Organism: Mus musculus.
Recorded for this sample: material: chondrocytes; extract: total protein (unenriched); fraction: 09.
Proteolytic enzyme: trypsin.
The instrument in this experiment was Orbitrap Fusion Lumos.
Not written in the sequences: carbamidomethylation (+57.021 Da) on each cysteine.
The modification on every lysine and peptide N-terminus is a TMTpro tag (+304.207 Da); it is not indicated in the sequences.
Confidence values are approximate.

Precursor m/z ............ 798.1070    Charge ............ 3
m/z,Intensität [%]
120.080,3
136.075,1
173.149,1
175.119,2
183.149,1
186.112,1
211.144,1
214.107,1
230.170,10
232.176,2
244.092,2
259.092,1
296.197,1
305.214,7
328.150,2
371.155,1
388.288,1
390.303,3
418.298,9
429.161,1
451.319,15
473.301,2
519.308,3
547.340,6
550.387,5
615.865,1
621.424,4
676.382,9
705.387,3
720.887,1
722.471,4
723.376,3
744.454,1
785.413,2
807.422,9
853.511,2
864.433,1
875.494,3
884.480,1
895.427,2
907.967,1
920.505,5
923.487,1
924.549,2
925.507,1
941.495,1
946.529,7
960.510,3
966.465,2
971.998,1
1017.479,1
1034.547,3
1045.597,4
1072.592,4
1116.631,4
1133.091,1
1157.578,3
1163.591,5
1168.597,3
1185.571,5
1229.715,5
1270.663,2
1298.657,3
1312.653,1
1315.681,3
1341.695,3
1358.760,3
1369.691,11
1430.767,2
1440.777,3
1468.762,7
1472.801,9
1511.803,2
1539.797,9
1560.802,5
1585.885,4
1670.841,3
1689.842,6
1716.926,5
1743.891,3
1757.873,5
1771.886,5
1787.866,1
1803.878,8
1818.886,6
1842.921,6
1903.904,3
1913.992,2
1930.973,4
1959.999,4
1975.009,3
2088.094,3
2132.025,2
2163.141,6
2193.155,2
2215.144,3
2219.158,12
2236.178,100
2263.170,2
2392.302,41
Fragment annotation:
2392.302: precursor
451.319: y1
1369.691: b9
807.422: b4
1539.797: b11
676.382: b3
1472.801: y11
418.298: b1
1468.762: b10
305.214: whole tag
547.340: b2
1842.921: b14
550.387: y2
920.505: b5
1185.571: b7
1771.886: b13
1716.926: y13
621.424: y3
722.471: y4
1585.885: y12
390.303: a1
1975.009: y15
1358.760: y10
1743.891: a13
1034.547: b6
1341.695: a9
1298.657: b8
1670.841: b12
1157.578: a7
1511.803: a11
1270.663: a8
853.511: y5
924.549: y6
923.487: y14(2+)
Ranked matches: {"LEEMINELAVAMTAVK and a sodium ion in place of a proton (+21.982 Da), position not fixed by the fragments": "90%"}
Protein match: Transmembrane emp24 domain-containing protein 2 (Tmed2, Q9R0Q3) | Location: 130-145 | Protein's organism: Mus musculus | Neutral mass: 2391.299 Da